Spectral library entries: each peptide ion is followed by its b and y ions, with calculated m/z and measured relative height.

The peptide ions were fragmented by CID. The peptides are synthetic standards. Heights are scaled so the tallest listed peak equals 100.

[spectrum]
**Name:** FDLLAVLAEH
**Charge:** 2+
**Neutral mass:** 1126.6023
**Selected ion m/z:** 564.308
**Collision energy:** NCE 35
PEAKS
263.103=14 [b2], 284.658=1 [y5 2+], 285.119=7 [y2], 356.156=43 [y3], 376.187=32 [b3]
433.261=7 [y8 2+], 469.241=55 [y4], 489.271=36 [b4], 490.774=11 [y9 2+], 568.309=2 [y5]
639.346=100 [y6], 659.376=34 [b6], 752.430=38 [y7], 772.460=34 [b7], 843.497=8 [b8]
865.514=27 [y8], 972.540=2 [b9], 980.541=2 [y9]

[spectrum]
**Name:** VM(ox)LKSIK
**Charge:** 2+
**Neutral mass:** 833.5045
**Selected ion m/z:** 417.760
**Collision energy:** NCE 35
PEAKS
147.113=16 [y1], 247.111=35 [b2], 260.197=5 [y2], 347.229=19 [y3], 360.195=14 [b3]
368.225=76 [y6 2+], 475.324=19 [y4], 488.290=5 [b4], 575.322=8 [b5], 588.408=100 [y5]
688.406=32 [b6], 735.443=14 [y6]

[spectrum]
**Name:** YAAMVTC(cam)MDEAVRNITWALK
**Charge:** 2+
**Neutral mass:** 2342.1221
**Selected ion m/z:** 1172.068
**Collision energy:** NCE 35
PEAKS
331.234=4 [y3], 437.185=12 [b4], 517.313=19 [y4], 536.254=15 [b5], 586.351=4 [y10 2+]
618.361=31 [y5], 637.301=8 [b6], 650.872=8 [y11 2+], 708.386=12 [y12 2+], 731.445=8 [y6]
749.828=6 [b13 2+], 773.906=4 [y13 2+], 797.332=8 [b7], 806.849=10 [b14 2+], 845.488=19 [y7]
853.921=4 [y14 2+], 863.391=19 [b15 2+], 904.445=48 [y15 2+], 913.915=15 [b16 2+], 928.373=8 [b8]
953.979=29 [y16 2+], 1001.589=50 [y8], 1006.955=10 [b17 2+], 1019.500=31 [y17 2+], 1042.474=15 [b18 2+]
1043.400=54 [b9], 1055.018=48 [y18 2+], 1090.537=27 [y19 2+], 1099.016=19 [b19 2+], 1100.657=25 [y9]
1172.442=2 [b10], 1243.479=10 [b11], 1300.737=100 [y11], 1342.548=15 [b12], 1415.764=27 [y12]
1498.649=27 [b13], 1546.805=25 [y13], 1612.692=12 [b14], 1706.835=21 [y14], 1725.776=46 [b15]
1807.883=46 [y15], 1826.823=38 [b16], 1906.951=8 [y16]

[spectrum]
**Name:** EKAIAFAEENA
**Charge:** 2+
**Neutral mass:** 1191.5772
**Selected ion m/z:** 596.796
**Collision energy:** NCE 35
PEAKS
204.098=8 [y2], 258.145=11 [b2], 329.182=8 [b3], 333.140=12 [y3], 366.208=2 [b7 2+]
430.729=2 [b8 2+], 442.266=36 [b4], 462.183=19 [y4], 495.251=46 [b9 2+], 513.303=23 [b5]
532.275=13 [y10 2+], 533.220=100 [y5], 552.272=52 [b10 2+], 660.372=57 [b6], 680.289=61 [y6]
731.409=26 [b7], 751.326=75 [y7], 860.451=19 [b8], 864.410=9 [y8], 935.447=12 [y9]
989.494=19 [b9], 1063.542=5 [y10]

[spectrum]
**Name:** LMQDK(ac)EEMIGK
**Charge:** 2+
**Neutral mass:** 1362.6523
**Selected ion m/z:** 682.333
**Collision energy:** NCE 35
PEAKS
204.134=15 [y2], 245.132=8 [b2], 317.218=17 [y3], 373.190=7 [b3], 438.728=1 [y7 2+]
448.259=21 [y4], 458.708=1 [b7 2+], 488.217=11 [b4], 524.228=2 [b8 2+], 560.271=100 [y9 2+]
577.301=23 [y5], 580.770=3 [b9 2+], 609.281=2 [b10 2+], 625.791=32 [y10 2+], 658.323=17 [b5]
706.344=29 [y6], 787.365=11 [b6], 876.450=32 [y7], 916.408=17 [b7], 991.477=50 [y8]
1047.448=20 [b8], 1119.535=57 [y9], 1160.533=61 [b9], 1217.554=8 [b10]

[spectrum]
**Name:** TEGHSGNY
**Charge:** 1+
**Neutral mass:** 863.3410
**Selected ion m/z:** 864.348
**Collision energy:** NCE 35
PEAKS
425.178=24 [b4], 440.178=5 [y4], 512.210=36 [b5], 569.231=23 [b6], 577.237=19 [y5]
634.258=100 [y6], 683.274=75 [b7], 763.301=4 [y7]

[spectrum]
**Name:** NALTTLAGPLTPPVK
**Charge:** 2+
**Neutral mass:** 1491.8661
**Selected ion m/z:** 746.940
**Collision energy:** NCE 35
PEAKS
299.171=4 [b3], 343.234=3 [y3], 400.219=3 [b4], 440.287=96 [y4], 501.267=1 [b5]
541.334=8 [y5], 597.858=9 [y12 2+], 614.351=17 [b6], 654.419=4 [y6], 685.388=26 [b7]
689.919=1 [y14 2+], 751.471=2 [y7], 808.493=100 [y8], 879.530=59 [y9], 952.546=6 [b10]
992.614=9 [y10], 1053.594=81 [b11], 1093.662=10 [y11], 1194.709=11 [y12], 1346.768=12 [b14]

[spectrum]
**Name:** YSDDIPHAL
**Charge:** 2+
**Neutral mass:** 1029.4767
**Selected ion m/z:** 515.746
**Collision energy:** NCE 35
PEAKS
203.139=3 [y2], 219.129=1 [y4 2+], 251.103=32 [b2], 340.198=8 [y3], 366.130=10 [b3]
390.698=2 [y7 2+], 414.680=4 [b7 2+], 434.214=1 [y8 2+], 437.251=100 [y4], 450.198=33 [b8 2+]
481.157=28 [b4], 550.335=17 [y5], 594.241=43 [b5], 665.362=16 [y6], 780.389=84 [y7]
828.352=5 [b7], 867.421=23 [y8], 899.389=6 [b8]

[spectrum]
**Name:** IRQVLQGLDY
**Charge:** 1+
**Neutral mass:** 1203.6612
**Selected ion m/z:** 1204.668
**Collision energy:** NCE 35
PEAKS
610.404=1 [b5], 738.462=2 [b6], 795.484=2 [b7], 908.568=4 [b8], 1023.595=100 [b9]

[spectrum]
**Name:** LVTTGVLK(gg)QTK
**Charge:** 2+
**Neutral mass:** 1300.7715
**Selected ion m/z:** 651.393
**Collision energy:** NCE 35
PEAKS
213.160=7 [b2], 248.160=3 [y2], 314.207=5 [b3], 376.219=11 [y3], 415.255=2 [b4]
444.269=7 [y7 2+], 472.277=6 [b5], 494.793=8 [y8 2+], 527.816=4 [b9 2+], 545.317=100 [y9 2+]
571.345=10 [b6], 578.340=1 [b10 2+], 594.851=35 [y10 2+], 618.357=33 [y4], 684.429=6 [b7]
731.441=41 [y5], 830.509=13 [y6], 887.531=34 [y7], 926.567=13 [b8], 988.579=19 [y8]
1054.625=7 [b9], 1089.626=30 [y9], 1155.673=10 [b10]

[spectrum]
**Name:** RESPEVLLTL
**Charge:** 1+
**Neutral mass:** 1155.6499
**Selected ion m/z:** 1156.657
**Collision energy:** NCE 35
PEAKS
373.183=7 [b3], 470.236=6 [b4], 599.278=88 [b5], 687.429=2 [y6], 698.347=15 [b6]
784.482=9 [y7], 811.431=30 [b7], 871.513=4 [y8], 924.515=42 [b8], 1000.556=1 [y9]
1025.563=100 [b9]

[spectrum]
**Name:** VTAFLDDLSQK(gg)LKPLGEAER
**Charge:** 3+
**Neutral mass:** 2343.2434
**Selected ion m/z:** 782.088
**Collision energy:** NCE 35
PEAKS
272.160=1 [b3], 375.199=3 [y3], 386.203=3 [y7 2+], 419.229=3 [b4], 450.251=6 [y8 2+]
504.241=3 [y4], 506.793=2 [y9 2+], 532.313=4 [b5], 561.263=4 [y5], 627.862=7 [y10 2+]
647.340=4 [b6], 666.843=3 [b11 2+], 674.347=3 [y6], 691.891=23 [y11 2+], 723.385=3 [b12 2+]
735.407=29 [y12 2+], 762.367=5 [b7], 771.400=44 [y7], 791.949=7 [y13 2+], 835.959=1 [b14 2+]
849.463=22 [y14 2+], 875.451=4 [b8], 892.501=1 [b15 2+], 899.495=4 [y8], 906.976=100 [y15 2+]
921.012=2 [b16 2+], 962.483=1 [b9], 963.518=45 [y16 2+], 985.533=2 [b17 2+], 1012.579=2 [y9]
1037.052=26 [y17 2+], 1072.571=25 [y18 2+], 1085.573=1 [b19 2+], 1090.542=2 [b10], 1123.095=8 [y19 2+]
1332.679=2 [b11], 1445.763=7 [b12]

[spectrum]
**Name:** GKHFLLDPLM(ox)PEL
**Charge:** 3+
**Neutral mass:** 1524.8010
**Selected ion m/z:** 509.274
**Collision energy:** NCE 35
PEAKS
358.197=21 [y3], 406.227=4 [b7 2+], 470.251=1 [b4], 584.813=84 [b10 2+], 633.339=3 [b11 2+]
696.419=1 [b6], 697.860=100 [b12 2+], 811.446=1 [b7]